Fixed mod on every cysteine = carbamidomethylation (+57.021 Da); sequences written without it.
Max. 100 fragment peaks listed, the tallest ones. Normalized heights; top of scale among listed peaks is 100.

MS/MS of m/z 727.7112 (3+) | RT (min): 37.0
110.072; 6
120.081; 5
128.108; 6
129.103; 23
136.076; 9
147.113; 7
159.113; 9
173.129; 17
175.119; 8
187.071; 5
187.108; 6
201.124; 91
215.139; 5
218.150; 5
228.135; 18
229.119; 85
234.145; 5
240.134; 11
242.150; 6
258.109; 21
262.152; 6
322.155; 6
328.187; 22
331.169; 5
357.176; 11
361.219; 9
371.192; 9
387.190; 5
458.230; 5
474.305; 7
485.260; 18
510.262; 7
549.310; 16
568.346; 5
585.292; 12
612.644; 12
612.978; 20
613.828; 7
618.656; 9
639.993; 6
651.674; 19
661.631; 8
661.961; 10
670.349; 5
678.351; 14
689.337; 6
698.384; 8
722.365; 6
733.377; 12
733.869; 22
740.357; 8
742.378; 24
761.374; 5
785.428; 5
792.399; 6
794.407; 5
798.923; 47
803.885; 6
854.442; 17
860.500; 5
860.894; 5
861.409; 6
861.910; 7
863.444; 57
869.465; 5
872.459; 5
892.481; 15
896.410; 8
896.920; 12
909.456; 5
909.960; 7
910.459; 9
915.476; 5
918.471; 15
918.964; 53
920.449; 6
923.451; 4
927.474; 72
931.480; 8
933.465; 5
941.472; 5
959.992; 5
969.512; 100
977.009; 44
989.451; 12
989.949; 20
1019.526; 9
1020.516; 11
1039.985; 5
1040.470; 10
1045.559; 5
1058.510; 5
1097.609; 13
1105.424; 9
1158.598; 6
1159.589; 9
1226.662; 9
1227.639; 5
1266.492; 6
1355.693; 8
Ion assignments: 175.119 = y1; 262.152 = y2; 361.219 = y3; 474.305 = y4; 785.428 = y7; 872.459 = y8; 969.512 = y9; 485.260 = y9++; 1097.609 = y10; 549.310 = y10++; 1226.662 = y11; 613.828 = y11++; 1355.693 = y12; 678.351 = y12++; 798.923 = y14++; 863.444 = y15++; 927.474 = y16++; 618.656 = y16+++; 977.009 = y17++; 651.674 = y17+++; 229.119 = b2; 328.187 = b3; 585.292 = b5; 854.442 = y8-H2O; 733.377 = y13-H2O++; 733.869 = y13-NH3++; 918.471 = y16-H2O++; 918.964 = y16-NH3++; 201.124 = a2; 159.113 = internal VS-CO; 187.108 = internal VS; 228.135 = internal VQ; 242.150 = internal LQ; 258.109 = internal QE; 357.176 = internal VQE; 371.192 = internal QEL; 387.190 = internal EEK; 110.072 = immonium H
Plausible peptides:
* DLVQELQEEKPSSSHLVSR (99%)
Mods: none
Molecular formula: C92H153N27O34
Theoretical neutral mass: 2180.1073 Da
Precursor mass error: +2.0 ppm
Intensity explained: 64%
Backbone bonds with an ion: 14 of 18
From protein: E3 ubiquitin-protein ligase Mdm2 (MDM2, Q00987)
Protein positions: 137-155
Taxon: Homo sapiens
Order not fixed by the main ion series: D1-L2, L6-Q7, S13-H15

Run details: Sample source (organism): Homo sapiens. Digestion was done with trypsin. Fragmentation = HCD.